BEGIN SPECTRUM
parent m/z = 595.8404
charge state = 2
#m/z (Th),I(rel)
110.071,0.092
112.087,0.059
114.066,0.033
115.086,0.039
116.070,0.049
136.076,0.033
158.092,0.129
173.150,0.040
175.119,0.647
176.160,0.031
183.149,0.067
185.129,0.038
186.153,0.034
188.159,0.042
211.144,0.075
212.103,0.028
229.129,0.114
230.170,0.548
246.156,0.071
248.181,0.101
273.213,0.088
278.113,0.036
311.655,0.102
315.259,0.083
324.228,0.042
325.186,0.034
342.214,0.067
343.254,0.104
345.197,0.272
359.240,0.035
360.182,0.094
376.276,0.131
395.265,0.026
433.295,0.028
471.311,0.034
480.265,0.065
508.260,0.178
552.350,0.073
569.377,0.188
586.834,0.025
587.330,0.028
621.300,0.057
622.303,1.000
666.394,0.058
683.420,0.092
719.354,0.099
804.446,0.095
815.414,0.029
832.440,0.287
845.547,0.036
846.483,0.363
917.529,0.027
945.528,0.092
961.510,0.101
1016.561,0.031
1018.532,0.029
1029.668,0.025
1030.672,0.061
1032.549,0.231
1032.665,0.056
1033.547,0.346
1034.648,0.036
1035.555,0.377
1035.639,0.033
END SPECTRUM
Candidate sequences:
1. (tmt)-DYNPLLAR | almost certain
Molecular formula: C51[13C]4H88N13[15N]O15; Calculated monoisotopic mass: 1189.6658 Da; Precursor mass error: +0.4 ppm; Explained intensity: 67%; Bonds covered: 7 of 7; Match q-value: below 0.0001; From protein: Microtubule-associated protein RP/EB family member 3 (Mapre3, Q5XIT1); Protein's organism: Rattus norvegicus; Neutral mass: 1189.666 Da; Residues whose order the peaks leave open: none
Peaks accounted for: 112.087 is immonium R-NH3; 136.076 is immonium Y; 158.092 is y(1)-NH3; 175.119 is y(1); 183.149 is internal-PL-CO; 185.129 is internal-LA; 211.144 is internal-PL; 212.103 is internal-NP; 229.129 is y(2)-NH3; 230.170 is whole tag; 246.156 is y(2); 278.113 is internal-YN; 324.228 is internal-PLL; 325.186 is internal-NPL; 342.214 is y(6)++; 345.197 is b(1); 359.240 is y(3); 395.265 is internal-PLLA; 480.265 is a(2); 508.260 is b(2); 552.350 is y(5)-NH3; 569.377 is y(5); 586.834 is precursor-H2O++; 587.330 is precursor-NH3++; 622.303 is b(3); 666.394 is y(6)-NH3; 683.420 is y(6); 719.354 is b(4); 804.446 is a(5); 815.414 is b(5)-NH3; 832.440 is b(5); 846.483 is y(7); 917.529 is a(6); 945.528 is b(6); 1016.561 is b(7)

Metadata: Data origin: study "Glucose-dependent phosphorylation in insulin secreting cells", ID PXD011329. Organism(s): Rattus norvegicus. Proteins were cut into peptides with trypsin. The measurements were made on LTQ Orbitrap Elite.